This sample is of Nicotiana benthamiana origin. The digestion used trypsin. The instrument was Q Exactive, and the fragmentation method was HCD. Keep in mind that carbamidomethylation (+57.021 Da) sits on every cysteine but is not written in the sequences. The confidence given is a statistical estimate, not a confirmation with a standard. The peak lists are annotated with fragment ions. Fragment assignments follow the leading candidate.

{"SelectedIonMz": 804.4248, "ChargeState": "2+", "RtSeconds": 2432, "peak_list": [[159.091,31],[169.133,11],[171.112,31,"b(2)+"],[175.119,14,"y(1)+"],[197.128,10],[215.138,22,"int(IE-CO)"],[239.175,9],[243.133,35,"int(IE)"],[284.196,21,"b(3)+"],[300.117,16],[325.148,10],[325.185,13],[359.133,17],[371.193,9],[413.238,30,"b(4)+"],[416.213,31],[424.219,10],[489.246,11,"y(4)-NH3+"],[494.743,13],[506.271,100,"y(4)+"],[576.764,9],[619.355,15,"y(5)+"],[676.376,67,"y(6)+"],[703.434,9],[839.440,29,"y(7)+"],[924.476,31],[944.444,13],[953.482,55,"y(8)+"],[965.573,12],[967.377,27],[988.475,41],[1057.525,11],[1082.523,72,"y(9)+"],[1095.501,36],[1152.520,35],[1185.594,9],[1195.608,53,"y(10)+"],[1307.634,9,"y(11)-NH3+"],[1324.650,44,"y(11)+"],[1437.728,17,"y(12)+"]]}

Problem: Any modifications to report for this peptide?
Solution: Negative.

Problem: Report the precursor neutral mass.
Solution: Applying (m/z − 1.00728) × 2 yields 1606.835 Da.

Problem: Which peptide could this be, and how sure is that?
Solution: {"AVIELENYGLPFSR": "very strong"}

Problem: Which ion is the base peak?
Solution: The peak at m/z 506.271 comes from y(4)+, that is, the last 4 residues (PFSR), charge 1+.

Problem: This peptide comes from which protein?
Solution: Succinate dehydrogenase [ubiquinone] flavoprotein subunit, mitochondrial (LOC104241425, A0A1U7Y5Z6, Nicotiana sylvestris), residues 133 to 146; it is shared, with other genes numbering 1.

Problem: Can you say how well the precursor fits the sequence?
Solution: From the calculated m/z, 804.4250, an error of -0.3 ppm follows.

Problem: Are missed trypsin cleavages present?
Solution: No.